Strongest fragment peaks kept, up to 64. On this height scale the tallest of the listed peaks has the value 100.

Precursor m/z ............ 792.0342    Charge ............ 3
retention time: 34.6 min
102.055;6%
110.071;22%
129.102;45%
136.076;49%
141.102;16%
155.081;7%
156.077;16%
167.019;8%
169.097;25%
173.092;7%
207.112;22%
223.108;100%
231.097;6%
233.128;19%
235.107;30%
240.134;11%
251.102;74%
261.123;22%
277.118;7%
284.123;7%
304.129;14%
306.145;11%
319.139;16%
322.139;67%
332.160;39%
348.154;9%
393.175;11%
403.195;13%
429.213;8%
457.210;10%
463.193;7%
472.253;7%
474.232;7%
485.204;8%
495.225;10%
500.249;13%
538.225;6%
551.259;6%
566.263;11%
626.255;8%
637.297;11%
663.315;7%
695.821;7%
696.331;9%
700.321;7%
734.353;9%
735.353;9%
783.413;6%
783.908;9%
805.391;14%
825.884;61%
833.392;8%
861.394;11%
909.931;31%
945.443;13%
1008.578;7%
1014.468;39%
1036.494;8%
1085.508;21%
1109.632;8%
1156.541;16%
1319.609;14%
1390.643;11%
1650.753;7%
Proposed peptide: SYAYAPAPYAYAAPKYYGSHY
Reliability: 99%
Competing matches: none close
Modifications: none | Explained intensity: 79% | Cleavages seen: 14 of 20 | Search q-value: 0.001 | Residues whose order the peaks leave open: S1-Y2, P8-Y9, P14-Y16, G18-S19, H20-Y21
What each peak is:
m/z 110.071: immonium H
m/z 136.076: immonium Y
m/z 141.102: int AP-CO
m/z 169.097: int AP
m/z 207.112: int YA-CO
m/z 223.108: a2
m/z 233.128: int PY-CO
m/z 235.107: int YA
m/z 240.134: int APA
m/z 251.102: b2
m/z 261.123: int PY
m/z 304.129: b3-H2O
m/z 306.145: int AYA
m/z 319.139: y2
m/z 322.139: b3
m/z 332.160: int YAP
m/z 403.195: int AYAP
m/z 429.213: int PAPY
m/z 457.210: a4
m/z 463.193: y4
m/z 485.204: b4
m/z 495.225: int PYAY
m/z 500.249: int PAPYA
m/z 538.225: b5-H2O
m/z 566.263: int PYAYA
m/z 626.255: y5
m/z 637.297: int PYAYAA
m/z 663.315: int PAPYAY
m/z 695.821: y12^2+
m/z 696.331: int PKYYGS
m/z 825.884: y14^2+
m/z 861.394: y15^2+
m/z 909.931: y16^2+
m/z 945.443: y17^2+
m/z 1014.468: y8
m/z 1085.508: y9
m/z 1156.541: y10
m/z 1319.609: y11
m/z 1390.643: y12
m/z 1650.753: y14

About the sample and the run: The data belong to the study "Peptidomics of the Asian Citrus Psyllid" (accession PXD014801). Source species: Diaphorina citri. Was there a digestion step? No, the peptides were measured without protease treatment. Spectra from Orbitrap Fusion Lumos.